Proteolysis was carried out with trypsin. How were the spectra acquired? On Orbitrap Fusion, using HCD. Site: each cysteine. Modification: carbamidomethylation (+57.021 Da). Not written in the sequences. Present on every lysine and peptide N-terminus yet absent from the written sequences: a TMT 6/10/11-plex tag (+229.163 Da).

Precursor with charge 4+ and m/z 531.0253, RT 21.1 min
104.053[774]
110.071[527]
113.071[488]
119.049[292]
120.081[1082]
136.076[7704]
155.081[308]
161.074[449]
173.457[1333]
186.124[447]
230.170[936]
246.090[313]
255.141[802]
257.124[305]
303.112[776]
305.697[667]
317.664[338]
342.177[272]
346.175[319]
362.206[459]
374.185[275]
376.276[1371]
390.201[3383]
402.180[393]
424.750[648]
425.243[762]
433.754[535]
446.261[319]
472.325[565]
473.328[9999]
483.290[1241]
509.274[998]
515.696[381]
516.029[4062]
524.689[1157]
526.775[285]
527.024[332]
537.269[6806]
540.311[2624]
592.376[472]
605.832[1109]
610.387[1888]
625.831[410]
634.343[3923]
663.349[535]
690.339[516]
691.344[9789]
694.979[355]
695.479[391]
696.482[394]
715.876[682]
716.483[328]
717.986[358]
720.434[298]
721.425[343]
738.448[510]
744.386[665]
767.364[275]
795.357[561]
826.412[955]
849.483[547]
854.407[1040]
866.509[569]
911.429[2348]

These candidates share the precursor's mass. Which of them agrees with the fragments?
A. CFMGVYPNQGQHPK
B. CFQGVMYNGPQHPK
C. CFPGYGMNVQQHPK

Answer: C
A count of matched b and y ions gives 7 for A, 7 for B and 18 for C.

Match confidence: near certain, 99%
Fragment annotation: [(104.05, "immonium M"), (110.07, "immonium H"), (120.08, "immonium F"), (136.08, "immonium Y"), (155.08, "internal-PG"), (230.17, "cleaved tag"), (246.09, "internal-MN"), (257.12, "internal-QQ"), (303.11, "internal-GMN"), (305.70, "y3++"), (342.18, "internal-NVQ"), (362.21, "a1+"), (376.28, "y1+"), (390.20, "b1+"), (402.18, "internal-GMNV"), (425.24, "y5-NH3++"), (433.75, "y5++"), (473.33, "y2+"), (483.29, "y6++"), (509.27, "a2+"), (537.27, "b2+"), (540.31, "y7++"), (592.38, "y3-H2O+"), (605.83, "y8++"), (610.39, "y3+"), (625.83, "y9-NH3++"), (634.34, "y9++"), (663.35, "a4+"), (691.34, "b4+"), (715.88, "y10++"), (720.43, "y4-H2O+"), (721.43, "y4-NH3+"), (738.45, "y4+"), (744.39, "y11++"), (826.41, "a5+"), (849.48, "y5-NH3+"), (854.41, "b5+"), (866.51, "y5+"), (911.43, "b6+")]